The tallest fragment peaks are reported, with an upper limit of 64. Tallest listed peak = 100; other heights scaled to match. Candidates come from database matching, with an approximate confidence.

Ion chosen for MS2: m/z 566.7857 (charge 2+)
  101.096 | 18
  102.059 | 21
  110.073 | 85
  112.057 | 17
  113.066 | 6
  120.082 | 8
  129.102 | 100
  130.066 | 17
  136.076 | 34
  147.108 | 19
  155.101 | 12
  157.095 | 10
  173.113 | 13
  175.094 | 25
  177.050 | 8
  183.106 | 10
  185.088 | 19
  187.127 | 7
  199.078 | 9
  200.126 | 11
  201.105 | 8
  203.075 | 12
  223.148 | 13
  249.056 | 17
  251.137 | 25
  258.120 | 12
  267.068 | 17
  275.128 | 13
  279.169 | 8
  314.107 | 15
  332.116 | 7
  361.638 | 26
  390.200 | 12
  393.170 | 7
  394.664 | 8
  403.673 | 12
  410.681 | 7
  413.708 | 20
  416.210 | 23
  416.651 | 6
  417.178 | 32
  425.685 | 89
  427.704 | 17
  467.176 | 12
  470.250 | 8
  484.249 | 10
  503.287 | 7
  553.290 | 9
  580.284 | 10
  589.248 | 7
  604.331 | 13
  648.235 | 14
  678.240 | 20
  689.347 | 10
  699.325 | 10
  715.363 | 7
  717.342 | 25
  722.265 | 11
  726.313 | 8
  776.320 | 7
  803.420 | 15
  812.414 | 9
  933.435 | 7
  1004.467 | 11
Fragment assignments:
ion	m/z
Imm-H	110.07
b7	717.34
b8²⁺	427.70
y9	1004.47
b6	580.28
b9²⁺	484.25
b7-H2O	699.33
a7	689.35
y4	553.29
y2	279.17
Imm-F	120.08
y8	933.44
ID: KAEGGHHHLF - very strong
PTMs: none
Elemental formula: C51H73N17O13
Theoretical neutral mass: 1131.5574 Da
Explained intensity: 19%
Bond coverage: 6 of 9
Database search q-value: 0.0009
Observed mass: 1131.557 Da

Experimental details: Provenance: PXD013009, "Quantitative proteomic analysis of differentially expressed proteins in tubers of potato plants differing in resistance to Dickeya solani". Organism(s): Solanum tuberosum. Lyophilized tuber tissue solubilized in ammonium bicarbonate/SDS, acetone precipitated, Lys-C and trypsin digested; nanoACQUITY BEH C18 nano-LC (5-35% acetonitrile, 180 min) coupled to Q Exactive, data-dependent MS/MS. Sample details: material: tuber tissue. Protein digestion was performed with trypsin. What were the spectra measured on? Q Exactive.